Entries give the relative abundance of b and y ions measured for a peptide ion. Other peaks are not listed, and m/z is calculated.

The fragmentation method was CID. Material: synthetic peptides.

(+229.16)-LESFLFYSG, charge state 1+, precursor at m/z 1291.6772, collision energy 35
* 472.297 -> 10 <b2>
* 559.329 -> 13 <b3>
* 706.397 -> 37 <b4>
* 819.481 -> 75 <b5>
* 820.388 -> 3 <y7>
* 966.550 -> 100 <b6>
* 1129.613 -> 67 <b7>
* 1216.645 -> 35 <b8>

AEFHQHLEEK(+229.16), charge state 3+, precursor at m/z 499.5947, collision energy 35
* 201.087 -> 15 <b2>
* 243.111 -> 10 <b4²⁺>
* 317.684 -> 5 <y3²⁺>
* 348.155 -> 2 <b3>
* 374.226 -> 15 <y4²⁺>
* 375.670 -> 12 <b6²⁺>
* 376.276 -> 39 <y1>
* 442.756 -> 12 <y5²⁺>
* 485.214 -> 27 <b4>
* 505.318 -> 39 <y2>
* 506.785 -> 15 <y6²⁺>
* 561.254 -> 20 <b9²⁺>
* 575.314 -> 46 <y7²⁺>
* 613.273 -> 12 <b5>
* 634.361 -> 61 <y3>
* 648.849 -> 100 <y8²⁺>
* 713.370 -> 5 <y9²⁺>
* 747.445 -> 15 <y4>
* 750.332 -> 27 <b6>
* 884.504 -> 5 <y5>

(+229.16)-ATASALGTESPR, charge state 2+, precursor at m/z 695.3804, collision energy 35
* 272.172 -> 9 <y2>
* 301.207 -> 34 <b1>
* 323.661 -> 6 <y6²⁺>
* 359.204 -> 64 <y3>
* 402.255 -> 31 <b2>
* 473.292 -> 26 <b3>
* 488.246 -> 8 <y4>
* 560.324 -> 38 <b4>
* 589.294 -> 11 <y5>
* 631.361 -> 77 <b5>
* 646.315 -> 47 <y6>
* 744.445 -> 66 <b6>
* 759.400 -> 24 <y7>
* 801.467 -> 32 <b7>
* 830.437 -> 28 <y8>
* 902.514 -> 28 <b8>
* 917.469 -> 56 <y9>
* 988.506 -> 46 <y10>
* 1031.557 -> 100 <b9>
* 1089.553 -> 81 <y11>
* 1118.589 -> 52 <b10>
* 1215.642 -> 11 <b11>

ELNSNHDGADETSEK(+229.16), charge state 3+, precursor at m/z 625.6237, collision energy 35
* 243.134 -> 1 <b2>
* 253.163 -> 1 <y2²⁺>
* 296.679 -> 5 <y3²⁺>
* 347.203 -> 9 <y4²⁺>
* 357.177 -> 2 <b3>
* 376.276 -> 57 <y1>
* 405.672 -> 2 <b7²⁺>
* 411.724 -> 2 <y5²⁺>
* 434.183 -> 1 <b8²⁺>
* 444.209 -> 3 <b4>
* 469.237 -> 4 <y6²⁺>
* 504.756 -> 8 <y7²⁺>
* 505.318 -> 71 <y2>
* 527.215 -> 6 <b10²⁺>
* 533.267 -> 7 <y8²⁺>
* 558.252 -> 4 <b5>
* 590.780 -> 16 <y9²⁺>
* 591.737 -> 16 <b11²⁺>
* 592.350 -> 100 <y3>
* 642.260 -> 27 <b12²⁺>
* 659.310 -> 15 <y10²⁺>
* 685.776 -> 18 <b13²⁺>
* 693.398 -> 19 <y4>
* 695.311 -> 3 <b6>
* 716.331 -> 4 <y11²⁺>
* 750.298 -> 27 <b14²⁺>
* 759.847 -> 6 <y12²⁺>
* 810.338 -> 3 <b7>
* 816.869 -> 19 <y13²⁺>
* 822.441 -> 8 <y5>
* 867.359 -> 1 <b8>
* 873.411 -> 2 <y14²⁺>
* 937.468 -> 2 <y6>
* 938.396 -> 5 <b9>
* 1008.505 -> 1 <y7>
* 1053.423 -> 4 <b10>
* 1182.466 -> 4 <b11>
* 1283.513 -> 2 <b12>

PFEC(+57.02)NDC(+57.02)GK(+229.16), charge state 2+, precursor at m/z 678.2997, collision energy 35
* 245.128 -> 12 <b2>
* 374.171 -> 19 <b3>
* 376.276 -> 33 <y1>
* 411.702 -> 3 <y5²⁺>
* 433.297 -> 67 <y2>
* 491.718 -> 11 <y6²⁺>
* 534.202 -> 18 <b4>
* 556.239 -> 11 <y7²⁺>
* 593.328 -> 100 <y3>
* 629.773 -> 40 <y8²⁺>
* 648.245 -> 48 <b5>
* 708.355 -> 36 <y4>
* 763.272 -> 40 <b6>
* 822.398 -> 46 <y5>
* 923.302 -> 6 <b7>
* 980.324 -> 3 <b8>
* 982.428 -> 51 <y6>
* 1111.471 -> 32 <y7>
* 1258.539 -> 3 <y8>

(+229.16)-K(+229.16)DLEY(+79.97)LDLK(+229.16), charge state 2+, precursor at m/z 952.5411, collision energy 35
* 359.239 -> 2 <y4²⁺>
* 376.276 -> 19 <y1>
* 472.794 -> 2 <b4²⁺>
* 489.360 -> 100 <y2>
* 545.275 -> 1 <y6²⁺>
* 587.428 -> 29 <b1>
* 601.817 -> 1 <y7²⁺>
* 604.387 -> 13 <y3>
* 650.851 -> 1 <b6²⁺>
* 659.331 -> 4 <y8²⁺>
* 702.455 -> 80 <b2>
* 708.365 -> 8 <b7²⁺>
* 717.471 -> 8 <y4>
* 764.907 -> 8 <b8²⁺>
* 815.539 -> 12 <b3>
* 944.582 -> 7 <b4>
* 960.500 -> 6 <y5>
* 1089.543 -> 4 <y6>
* 1187.611 -> 6 <b5>
* 1202.627 -> 59 <y7>
* 1300.695 -> 10 <b6>
* 1317.654 -> 36 <y8>
* 1415.722 -> 90 <b7>
* 1528.806 -> 12 <b8>